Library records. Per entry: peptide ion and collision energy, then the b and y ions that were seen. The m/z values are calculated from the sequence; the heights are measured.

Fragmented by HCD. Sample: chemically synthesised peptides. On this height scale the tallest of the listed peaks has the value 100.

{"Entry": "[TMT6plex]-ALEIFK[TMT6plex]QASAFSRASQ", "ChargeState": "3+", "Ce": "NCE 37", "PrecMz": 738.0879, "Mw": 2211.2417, "peaks": [[147.076,9,"y1"],[234.108,5,"y2"],[301.207,32,"b1"],[414.291,14,"b2"],[543.334,32,"b3"],[580.876,27,"b6++"],[644.905,18,"b7++"],[656.418,18,"b4"],[680.424,18,"b8++"],[705.389,100,"y11++"],[723.940,14,"b9++"],[759.458,18,"b10++"],[766.384,9,"y7"],[778.923,9,"y12++"],[803.486,9,"b5"],[832.992,9,"b11++"],[835.465,14,"y13++"],[853.416,14,"y8"],[876.508,9,"b12++"],[899.986,9,"y14++"],[924.453,14,"y9"],[956.528,9,"y15++"],[1052.512,14,"y10"]]}

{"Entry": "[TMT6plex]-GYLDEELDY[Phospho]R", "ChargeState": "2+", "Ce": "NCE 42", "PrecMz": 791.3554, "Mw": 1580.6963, "peaks": [[175.119,23,"y1"],[287.192,20,"b1"],[418.149,100,"y2"],[450.255,22,"b2"],[533.176,4,"y3"],[563.339,9,"b3"],[646.260,6,"y4"],[678.366,34,"b4"],[775.302,2,"y5"],[807.409,14,"b5"],[904.345,6,"y6"],[936.451,13,"b6"],[1019.372,2,"y7"],[1049.535,2,"b7"],[1164.562,6,"b8"]]}

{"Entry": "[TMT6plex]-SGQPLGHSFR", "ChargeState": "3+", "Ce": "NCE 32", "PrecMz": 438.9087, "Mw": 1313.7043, "peaks": [[175.119,10,"y1"],[273.643,11,"y4++"],[302.154,7,"y5++"],[317.202,2,"b1"],[322.187,3,"y2"],[358.696,1,"y6++"],[374.224,13,"b2"],[407.222,7,"y7++"],[409.219,17,"y3"],[453.753,1,"b7++"],[502.282,100,"b3"],[546.278,13,"y4"],[599.335,2,"b4"],[603.300,68,"y5"],[712.419,4,"b5"],[716.384,13,"y6"],[769.441,7,"b6"],[813.437,9,"y7"]]}

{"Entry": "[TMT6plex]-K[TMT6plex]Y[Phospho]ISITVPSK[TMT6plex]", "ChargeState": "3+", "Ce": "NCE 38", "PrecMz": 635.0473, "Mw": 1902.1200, "peaks": [[280.684,14,"y3++"],[294.218,2,"b1++"],[376.276,13,"y1"],[415.733,4,"b2++"],[463.308,12,"y2"],[472.275,9,"b3++"],[515.791,17,"b4++"],[560.361,100,"y3"],[572.333,15,"b5++"],[587.428,1,"b1"],[622.856,18,"b6++"],[659.429,11,"y4"],[672.391,9,"b7++"],[760.477,11,"y5"],[830.458,1,"b2"],[960.593,4,"y7"],[1030.574,1,"b4"],[1143.658,1,"b5"],[1343.774,1,"b7"]]}

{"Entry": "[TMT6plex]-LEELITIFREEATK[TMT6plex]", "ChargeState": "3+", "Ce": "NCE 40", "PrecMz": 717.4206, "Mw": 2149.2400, "peaks": [[343.254,45,"b1"],[376.276,55,"y1"],[472.297,43,"b2"],[477.323,40,"y2"],[481.777,5,"y6++"],[548.361,57,"y3"],[555.311,7,"y7++"],[601.339,88,"b3"],[611.853,5,"y8++"],[662.377,9,"y9++"],[672.908,12,"b9++"],[677.403,31,"y4"],[714.424,100,"b4"],[718.919,12,"y10++"],[737.429,5,"b10++"],[775.461,14,"y11++"],[801.951,10,"b11++"],[806.446,38,"y5"],[827.508,49,"b5"],[839.982,15,"y12++"],[887.993,6,"b13++"],[904.504,27,"y13++"],[928.555,44,"b6"],[962.547,5,"y6"],[1041.639,7,"b7"],[1109.615,6,"y7"],[1188.708,6,"b8"],[1222.699,5,"y8"],[1323.747,8,"y9"],[1436.831,5,"y10"]]}

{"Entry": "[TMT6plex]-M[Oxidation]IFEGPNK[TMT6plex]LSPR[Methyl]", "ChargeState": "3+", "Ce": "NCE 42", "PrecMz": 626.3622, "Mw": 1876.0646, "peaks": [[189.135,96,"y1"],[286.187,54,"y2"],[373.219,32,"y3"],[377.206,31,"b1"],[422.284,8,"y5++"],[486.303,22,"y4"],[490.290,21,"b2"],[527.832,31,"y7++"],[556.343,100,"y8++"],[620.864,20,"y9++"],[637.358,8,"b3"],[694.398,32,"y10++"],[696.391,5,"b8++"],[750.940,28,"y11++"],[766.401,6,"b4"],[823.422,5,"b5"],[843.561,3,"y5"],[1054.657,9,"y7"],[1111.678,18,"y8"],[1240.721,10,"y9"],[1387.790,9,"y10"],[1504.860,4,"b9"]]}

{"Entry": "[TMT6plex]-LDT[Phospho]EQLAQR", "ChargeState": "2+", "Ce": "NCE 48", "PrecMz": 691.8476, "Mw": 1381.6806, "peaks": [[175.119,100,"y1"],[303.178,15,"y2"],[343.254,38,"b1"],[374.215,19,"y3"],[458.281,65,"b2"],[487.299,15,"y4"],[615.357,17,"y5"],[744.400,9,"y6"]]}

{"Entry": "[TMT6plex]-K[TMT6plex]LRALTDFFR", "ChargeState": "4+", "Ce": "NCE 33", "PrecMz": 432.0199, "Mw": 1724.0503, "peaks": [[175.119,22,"y1"],[235.132,2,"y3++"],[286.209,11,"b3+++"],[294.218,6,"b1++"],[309.888,3,"b4+++"],[322.187,12,"y2"],[343.169,1,"y5++"],[347.583,2,"b5+++"],[350.760,7,"b2++"],[381.266,3,"b6+++"],[419.608,100,"b7+++"],[428.810,1,"b3++"],[464.329,1,"b4++"],[468.631,15,"b8+++"],[469.256,41,"y3"],[517.654,8,"b9+++"],[569.822,2,"y9++"],[584.283,18,"y4"],[628.908,24,"b7++"],[685.330,13,"y5"],[702.442,7,"b8++"],[798.414,3,"y6"],[869.452,3,"y7"]]}

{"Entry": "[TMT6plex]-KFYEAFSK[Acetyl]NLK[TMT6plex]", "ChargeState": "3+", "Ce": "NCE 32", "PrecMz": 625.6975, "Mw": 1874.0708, "peaks": [[302.205,2,"y3++"],[334.702,3,"b3++"],[376.276,97,"y1"],[387.258,8,"y4++"],[399.223,14,"b4++"],[430.774,3,"y5++"],[434.742,9,"b5++"],[489.360,49,"y2"],[505.334,39,"b2"],[603.403,100,"y3"],[668.397,23,"b3"],[750.408,5,"b10++"],[773.508,22,"y4"],[797.440,35,"b4"],[868.477,44,"b5"],[1007.609,7,"y6"],[1015.545,13,"b6"],[1102.577,13,"b7"]]}

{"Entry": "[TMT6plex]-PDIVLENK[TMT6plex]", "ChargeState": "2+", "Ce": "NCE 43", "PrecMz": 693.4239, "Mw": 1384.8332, "peaks": [[327.223,1,"b1"],[376.276,16,"y1"],[442.250,100,"b2"],[490.319,19,"y2"],[555.334,31,"b3"],[619.361,12,"y3"],[654.402,22,"b4"],[732.445,12,"y4"],[767.486,8,"b5"],[831.514,6,"y5"],[896.529,4,"b6"],[944.598,3,"y6"],[1010.572,1,"b7"]]}

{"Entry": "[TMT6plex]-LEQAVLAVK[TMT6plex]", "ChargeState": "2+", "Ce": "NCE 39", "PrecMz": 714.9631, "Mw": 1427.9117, "peaks": [[343.254,60,"b1"],[376.276,100,"y1"],[472.297,44,"b2"],[475.344,31,"y2"],[546.381,41,"y3"],[600.355,32,"b3"],[659.465,32,"y4"],[671.393,52,"b4"],[758.534,22,"y5"],[770.461,48,"b5"],[829.571,16,"y6"],[883.545,39,"b6"],[954.582,37,"b7"],[957.629,7,"y7"],[1053.651,12,"b8"],[1086.672,9,"y8"]]}

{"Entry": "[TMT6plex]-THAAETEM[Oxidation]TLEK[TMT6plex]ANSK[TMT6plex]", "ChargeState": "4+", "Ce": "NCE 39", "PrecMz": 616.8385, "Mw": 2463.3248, "peaks": [[234.642,60,"b2++"],[270.161,88,"b3++"],[305.679,62,"b4++"],[331.218,15,"b1"],[370.200,75,"b5++"],[376.276,28,"y1"],[420.724,32,"b6++"],[463.308,23,"y2"],[468.277,72,"b2"],[485.246,25,"b7++"],[503.326,60,"y5++"],[539.314,45,"b3"],[558.763,17,"b8++"],[567.848,100,"y6++"],[577.351,28,"y3"],[610.351,40,"b4"],[624.390,73,"y7++"],[648.388,30,"y4"],[674.914,80,"y8++"],[739.394,40,"b5"],[748.431,25,"y9++"],[812.953,7,"y10++"],[840.441,12,"b6"],[863.477,7,"y11++"],[969.484,8,"b7"]]}

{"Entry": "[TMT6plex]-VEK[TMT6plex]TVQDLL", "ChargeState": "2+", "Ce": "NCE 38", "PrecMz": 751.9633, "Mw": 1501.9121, "peaks": [[329.239,6,"b1"],[458.281,5,"b2"],[458.797,9,"b4++"],[508.331,10,"b5++"],[572.361,13,"b6++"],[629.874,100,"b7++"],[686.416,13,"b8++"],[815.539,1,"b3"],[916.587,2,"b4"],[1015.655,2,"b5"],[1045.646,2,"y7"],[1174.688,2,"y8"]]}